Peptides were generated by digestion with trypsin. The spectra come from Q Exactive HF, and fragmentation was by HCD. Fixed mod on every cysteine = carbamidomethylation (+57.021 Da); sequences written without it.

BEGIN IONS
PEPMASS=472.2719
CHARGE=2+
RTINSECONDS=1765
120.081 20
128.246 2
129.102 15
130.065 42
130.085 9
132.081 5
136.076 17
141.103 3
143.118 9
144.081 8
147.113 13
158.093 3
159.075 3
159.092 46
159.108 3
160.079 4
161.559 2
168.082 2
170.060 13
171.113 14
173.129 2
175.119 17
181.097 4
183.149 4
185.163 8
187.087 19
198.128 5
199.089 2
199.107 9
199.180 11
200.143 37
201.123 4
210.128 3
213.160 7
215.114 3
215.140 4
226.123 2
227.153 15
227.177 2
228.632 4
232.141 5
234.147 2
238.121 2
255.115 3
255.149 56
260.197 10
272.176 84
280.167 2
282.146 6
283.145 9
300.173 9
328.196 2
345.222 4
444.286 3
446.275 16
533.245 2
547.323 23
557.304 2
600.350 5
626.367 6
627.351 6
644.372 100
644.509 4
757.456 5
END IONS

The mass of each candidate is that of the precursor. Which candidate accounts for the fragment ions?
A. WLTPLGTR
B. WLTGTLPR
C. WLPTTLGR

(C)
Matched b and y ion counts: 5 for A, 5 for B and 8 for C.

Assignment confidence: 99%
Fragment ions: 143.118 is internal LG-CO | 158.093 is y1-NH3 | 159.092 is imm. W | 171.113 is internal LG | 175.119 is y1 | 181.097 is internal PT-H2O | 199.107 is internal PT | 215.114 is y2-NH3 | 215.140 is internal TL | 232.141 is y2 | 272.176 is a2 | 300.173 is b2 | 328.196 is y3-NH3 | 345.222 is y3 | 446.275 is y4 | 547.323 is y5 | 626.367 is y6-H2O | 627.351 is y6-NH3 | 644.372 is y6 | 757.456 is y7